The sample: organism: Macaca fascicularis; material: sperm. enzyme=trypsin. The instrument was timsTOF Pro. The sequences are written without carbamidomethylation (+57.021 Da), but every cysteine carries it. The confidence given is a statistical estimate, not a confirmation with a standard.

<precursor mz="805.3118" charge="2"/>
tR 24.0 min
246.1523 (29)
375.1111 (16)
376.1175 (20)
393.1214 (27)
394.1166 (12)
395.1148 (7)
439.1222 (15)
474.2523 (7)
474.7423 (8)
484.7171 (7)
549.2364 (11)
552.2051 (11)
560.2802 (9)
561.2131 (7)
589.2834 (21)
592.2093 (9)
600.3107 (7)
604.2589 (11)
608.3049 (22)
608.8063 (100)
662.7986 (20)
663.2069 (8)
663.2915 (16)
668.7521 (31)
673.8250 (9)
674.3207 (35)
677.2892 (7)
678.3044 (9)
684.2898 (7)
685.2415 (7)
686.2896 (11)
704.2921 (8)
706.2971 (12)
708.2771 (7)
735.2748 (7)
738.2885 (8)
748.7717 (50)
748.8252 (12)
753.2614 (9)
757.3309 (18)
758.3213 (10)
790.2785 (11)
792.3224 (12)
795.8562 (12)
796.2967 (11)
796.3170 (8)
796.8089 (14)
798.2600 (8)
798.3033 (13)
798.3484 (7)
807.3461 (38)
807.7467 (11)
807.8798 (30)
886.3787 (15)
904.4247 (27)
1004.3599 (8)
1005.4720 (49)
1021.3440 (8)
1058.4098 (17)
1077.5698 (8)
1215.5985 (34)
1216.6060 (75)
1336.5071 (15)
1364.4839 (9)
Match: ICYDGDCHDLDAR, probability 99%
Mods: only the fixed ones
Formula: C64H96N20O25S2
Theoretical neutral mass: 1608.6297 Da
Precursor error: -12.8 ppm
Explained intensity: 21%
Order taken from the database: Y3-D4, G5-D6, C7-H8, L10-D11, A12-R13
Marked peaks: 246.15 = y2, 474.25 = y4, 552.21 = b4, 589.28 = y5, 668.75 = y11^2, 748.77 = y12^2, 796.32 = precursor-H2O^2, 796.81 = precursor-NH3^2, 886.38 = y7, 1021.34 = b8, 1058.41 = y9, 1336.51 = y11, 1364.48 = b11